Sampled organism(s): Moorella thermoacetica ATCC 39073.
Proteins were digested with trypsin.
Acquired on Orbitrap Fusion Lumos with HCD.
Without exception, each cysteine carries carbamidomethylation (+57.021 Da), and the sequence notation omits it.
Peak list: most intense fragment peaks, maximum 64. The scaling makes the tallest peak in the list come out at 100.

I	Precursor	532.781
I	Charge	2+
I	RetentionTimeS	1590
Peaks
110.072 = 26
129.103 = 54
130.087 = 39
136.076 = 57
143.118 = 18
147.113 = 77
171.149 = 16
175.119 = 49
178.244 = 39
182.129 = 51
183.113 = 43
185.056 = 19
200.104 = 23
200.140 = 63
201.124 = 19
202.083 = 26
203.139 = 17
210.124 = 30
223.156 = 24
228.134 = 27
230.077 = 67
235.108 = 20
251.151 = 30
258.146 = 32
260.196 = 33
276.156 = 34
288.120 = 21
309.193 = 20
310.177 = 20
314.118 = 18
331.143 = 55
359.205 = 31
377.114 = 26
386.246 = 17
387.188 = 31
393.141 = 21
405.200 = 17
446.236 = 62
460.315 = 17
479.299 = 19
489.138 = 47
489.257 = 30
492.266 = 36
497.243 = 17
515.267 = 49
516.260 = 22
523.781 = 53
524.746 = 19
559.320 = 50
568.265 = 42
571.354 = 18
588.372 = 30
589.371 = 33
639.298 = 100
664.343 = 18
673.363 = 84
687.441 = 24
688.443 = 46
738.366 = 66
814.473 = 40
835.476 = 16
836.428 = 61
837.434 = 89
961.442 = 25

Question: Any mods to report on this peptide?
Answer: No, there is none to report.

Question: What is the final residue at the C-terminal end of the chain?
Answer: That is lysine (K).

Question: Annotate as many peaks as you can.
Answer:
* 639.30 = y5
* 837.43 = y7
* 147.11 = y1
* 738.37 = y6
* 200.14 = a2
* 136.08 = immonium Y
* 129.10 = y1-H2O
* 523.78 = precursor-H2O++
* 568.27 = y4
* 130.09 = y1-NH3
* 276.16 = y2
* 258.15 = y2-H2O
* 387.19 = y3-H2O
* 210.12 = b2-H2O
* 228.13 = b2
* 309.19 = b3-H2O
* 310.18 = b3-NH3
* 479.30 = b5-H2O
* 405.20 = y3

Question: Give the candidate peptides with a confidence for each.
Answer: QVVVAYEEK, probability 0.90
Another precursor seems to contribute: NDYNLSPSR/2 at m/z 533.25, with y1 175.12, b2 230.08, y3 359.21, b3 393.14, y4 446.24, y5 559.32, y6 673.36, y7 836.43